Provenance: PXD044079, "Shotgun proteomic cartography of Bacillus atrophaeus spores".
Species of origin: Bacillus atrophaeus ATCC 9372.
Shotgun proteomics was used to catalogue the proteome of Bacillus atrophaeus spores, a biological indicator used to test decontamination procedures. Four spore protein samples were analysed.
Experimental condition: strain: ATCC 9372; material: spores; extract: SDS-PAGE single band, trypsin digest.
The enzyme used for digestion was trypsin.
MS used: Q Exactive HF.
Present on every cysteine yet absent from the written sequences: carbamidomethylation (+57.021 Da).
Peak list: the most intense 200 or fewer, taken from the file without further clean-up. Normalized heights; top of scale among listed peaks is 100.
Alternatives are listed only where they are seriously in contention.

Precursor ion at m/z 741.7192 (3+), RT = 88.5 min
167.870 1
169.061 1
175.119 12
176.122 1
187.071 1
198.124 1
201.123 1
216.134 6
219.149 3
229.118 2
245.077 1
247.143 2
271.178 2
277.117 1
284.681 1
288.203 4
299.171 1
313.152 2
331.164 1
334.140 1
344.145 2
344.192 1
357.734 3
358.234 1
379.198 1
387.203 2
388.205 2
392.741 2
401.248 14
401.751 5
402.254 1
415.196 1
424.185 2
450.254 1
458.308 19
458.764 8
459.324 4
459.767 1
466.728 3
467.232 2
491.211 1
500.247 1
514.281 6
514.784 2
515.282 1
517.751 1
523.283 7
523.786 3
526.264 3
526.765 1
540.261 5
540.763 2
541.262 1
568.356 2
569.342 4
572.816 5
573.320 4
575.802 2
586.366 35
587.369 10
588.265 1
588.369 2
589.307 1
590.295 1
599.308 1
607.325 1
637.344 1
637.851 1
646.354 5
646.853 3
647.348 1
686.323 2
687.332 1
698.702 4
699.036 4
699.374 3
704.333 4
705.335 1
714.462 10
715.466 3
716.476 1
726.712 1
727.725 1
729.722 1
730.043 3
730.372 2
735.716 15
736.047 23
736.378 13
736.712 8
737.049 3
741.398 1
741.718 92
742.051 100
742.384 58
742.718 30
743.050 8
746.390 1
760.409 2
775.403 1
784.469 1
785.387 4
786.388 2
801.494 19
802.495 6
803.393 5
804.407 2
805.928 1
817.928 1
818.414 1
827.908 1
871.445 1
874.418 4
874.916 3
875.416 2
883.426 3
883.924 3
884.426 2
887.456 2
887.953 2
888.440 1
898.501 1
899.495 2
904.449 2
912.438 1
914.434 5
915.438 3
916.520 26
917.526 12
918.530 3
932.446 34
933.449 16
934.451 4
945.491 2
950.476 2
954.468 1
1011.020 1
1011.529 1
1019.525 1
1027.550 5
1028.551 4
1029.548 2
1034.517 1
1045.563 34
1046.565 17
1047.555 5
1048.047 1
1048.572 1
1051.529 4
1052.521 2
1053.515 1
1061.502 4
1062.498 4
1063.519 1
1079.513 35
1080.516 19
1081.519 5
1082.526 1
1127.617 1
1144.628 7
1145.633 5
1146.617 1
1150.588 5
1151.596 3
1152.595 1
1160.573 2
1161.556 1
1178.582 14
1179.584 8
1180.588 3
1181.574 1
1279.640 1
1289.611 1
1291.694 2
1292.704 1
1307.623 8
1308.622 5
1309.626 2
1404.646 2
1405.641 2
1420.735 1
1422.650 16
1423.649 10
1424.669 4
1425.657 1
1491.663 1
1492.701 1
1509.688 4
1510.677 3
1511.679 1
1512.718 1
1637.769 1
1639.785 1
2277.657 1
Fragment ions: [(175.119, "y1+"), (288.203, "y2+"), (458.308, "y4+"), (586.366, "y5+"), (714.462, "y6+"), (357.734, "y6++"), (801.494, "y7+"), (401.248, "y7++"), (916.520, "y8+"), (458.764, "y8++"), (1045.563, "y9+"), (523.283, "y9++"), (1144.628, "y10+"), (572.816, "y10++"), (1291.694, "y11+"), (646.354, "y11++"), (1420.735, "y12+"), (760.409, "y13++"), (817.928, "y14++"), (1047.555, "y18++"), (698.702, "y18+++"), (187.071, "b2+"), (334.140, "b3+"), (589.307, "b5+"), (704.333, "b6+"), (932.446, "b8+"), (466.728, "b8++"), (1079.513, "b9+"), (540.261, "b9++"), (1178.582, "b10+"), (1307.623, "b11+"), (1422.650, "b12+"), (1509.688, "b13+"), (1637.769, "b14+"), (883.426, "b15++"), (271.178, "y2-NH3+"), (569.342, "y5-NH3+"), (784.469, "y7-NH3+"), (392.741, "y7-NH3++"), (898.501, "y8-H2O+"), (899.495, "y8-NH3+"), (450.254, "y8-NH3++"), (1027.550, "y9-H2O+"), (514.281, "y9-H2O++"), (637.344, "y11-H2O++"), (887.456, "y15-NH3++"), (169.061, "b2-H2O+"), (415.196, "b4-H2O+"), (686.323, "b6-H2O+"), (785.387, "b7-H2O+"), (914.434, "b8-H2O+"), (1061.502, "b9-H2O+"), (1160.573, "b10-H2O+"), (1161.556, "b10-NH3+"), (1289.611, "b11-H2O+"), (1404.646, "b12-H2O+"), (1491.663, "b13-H2O+"), (874.418, "b15-H2O++"), (904.449, "a8+"), (1150.588, "a10+"), (735.716, "p-H2O+++"), (736.047, "p-NH3+++"), (741.718, "p+++"), (198.124, "int(SK-H2O)"), (201.123, "int(VE-CO)"), (216.134, "int(SK)"), (219.149, "int(FV-CO)"), (229.118, "int(VE)"), (245.077, "int(ED)"), (247.143, "int(FV)"), (277.117, "int(EF)"), (299.171, "int(QGI)"), (313.152, "int(DSK-H2O)"), (331.164, "int(DSK)"), (344.145, "int(DVE)"), (344.192, "int(SKQ)"), (491.211, "int(DVEF)"), (500.247, "int(RDVE)"), (176.122, "y1+ isotope"), (358.234, "y6++ isotope"), (401.751, "y7++ isotope"), (402.254, "y7++ 2nd isotope"), (467.232, "b8++ isotope"), (514.784, "y9-H2O++ isotope"), (515.282, "y9-H2O++ 2nd isotope"), (523.786, "y9++ isotope"), (540.763, "b9++ isotope"), (541.262, "b9++ 2nd isotope"), (573.320, "y10++ isotope"), (587.369, "y5+ isotope"), (588.369, "y5+ 2nd isotope"), (637.851, "y11-H2O++ isotope"), (646.853, "y11++ isotope"), (687.332, "b6-H2O+ isotope"), (699.036, "y18+++ isotope"), (699.374, "y18+++ 2nd isotope"), (705.335, "b6+ isotope"), (715.466, "y6+ isotope"), (716.476, "y6+ 2nd isotope"), (736.378, "p-NH3+++ isotope"), (736.712, "p-NH3+++ 2nd isotope"), (737.049, "p-NH3+++ 3rd isotope"), (742.051, "p+++ isotope"), (742.384, "p+++ 2nd isotope"), (742.718, "p+++ 3rd isotope"), (786.388, "b7-H2O+ isotope"), (802.495, "y7+ isotope"), (874.916, "b15-H2O++ isotope"), (875.416, "b15-H2O++ 2nd isotope"), (883.924, "b15++ isotope"), (884.426, "b15++ 2nd isotope"), (887.953, "y15-NH3++ isotope"), (915.438, "b8-H2O+ isotope"), (917.526, "y8+ isotope"), (918.530, "y8+ 2nd isotope"), (933.449, "b8+ isotope"), (934.451, "b8+ 2nd isotope"), (1028.551, "y9-H2O+ isotope"), (1029.548, "y9-H2O+ 2nd isotope"), (1046.565, "y9+ isotope"), (1048.047, "y18++ isotope"), (1062.498, "b9-H2O+ isotope"), (1080.516, "b9+ isotope"), (1081.519, "b9+ 2nd isotope"), (1082.526, "b9+ 3rd isotope"), (1145.633, "y10+ isotope"), (1151.596, "a10+ isotope"), (1152.595, "a10+ 2nd isotope"), (1179.584, "b10+ isotope"), (1180.588, "b10+ 2nd isotope"), (1292.704, "y11+ isotope"), (1308.622, "b11+ isotope"), (1309.626, "b11+ 2nd isotope"), (1405.641, "b12-H2O+ isotope"), (1423.649, "b12+ isotope")]
Peptide candidates:
1. EGFVRDVEFVEDSKQGIIR, probability 0.99
Calculated mass: 2222.1331 Da
Share of listed intensity explained: 91%
Bonds covered: 16 of 18
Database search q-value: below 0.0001
Protein: Small ribosomal subunit protein uS8 (rpsH, A0ABM5M3R0)
Taxon: Bacillus atrophaeus
Neutral mass: 2222.136 Da
Residues whose order the peaks leave open: V4-R5, G16-I17